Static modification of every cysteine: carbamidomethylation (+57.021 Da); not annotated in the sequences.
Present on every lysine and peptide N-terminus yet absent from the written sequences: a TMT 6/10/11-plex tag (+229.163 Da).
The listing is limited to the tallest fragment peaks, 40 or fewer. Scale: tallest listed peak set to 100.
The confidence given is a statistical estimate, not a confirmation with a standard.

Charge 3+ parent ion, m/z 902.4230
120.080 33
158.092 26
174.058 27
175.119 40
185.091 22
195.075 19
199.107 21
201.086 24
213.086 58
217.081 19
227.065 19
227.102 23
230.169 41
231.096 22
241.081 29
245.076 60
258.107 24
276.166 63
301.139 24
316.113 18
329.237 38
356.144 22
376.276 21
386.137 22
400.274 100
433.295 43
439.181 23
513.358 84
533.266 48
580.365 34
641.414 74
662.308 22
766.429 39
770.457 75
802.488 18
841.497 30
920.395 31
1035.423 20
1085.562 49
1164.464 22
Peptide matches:
1. VAIQEAEDVDELEDEEEGAETR 99%
PTMs: only the fixed ones; Precursor error: +2.6 ppm; Share of listed intensity explained: 71%; Cleavages seen: 14 of 21; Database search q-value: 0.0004; Protein: La-related protein 6 (LARP6, Q9BRS8); Taxon: Homo sapiens; Neutral mass: 2704.247 Da
Peaks accounted for: 400.27 (b2); 513.36 (b3); 770.46 (b5); 641.41 (b4); 276.17 (y2); 245.08 (internal-ED); 213.09 (internal-ET-H2O); 1085.56 (b8); 533.27 (y5); 230.17 (whole tag); 175.12 (y1); 329.24 (b1); 920.40 (y8); 841.50 (b6); 158.09 (y1-NH3); 258.11 (internal-QE); 201.09 (internal-EA); 231.10 (internal-ET); 662.31 (y6); 1164.46 (y10); 1035.42 (y9); 217.08 (internal-ED-CO); 227.07 (internal-ED-H2O); 316.11 (internal-AED)

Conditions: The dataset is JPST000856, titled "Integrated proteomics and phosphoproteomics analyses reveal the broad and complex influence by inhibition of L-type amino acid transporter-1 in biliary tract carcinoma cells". Sample origin: Homo sapiens. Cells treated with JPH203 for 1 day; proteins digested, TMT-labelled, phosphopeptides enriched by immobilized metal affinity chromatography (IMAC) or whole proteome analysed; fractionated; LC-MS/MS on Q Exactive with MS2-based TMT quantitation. Proteins were cut into peptides with trypsin. The instrument used was Q Exactive.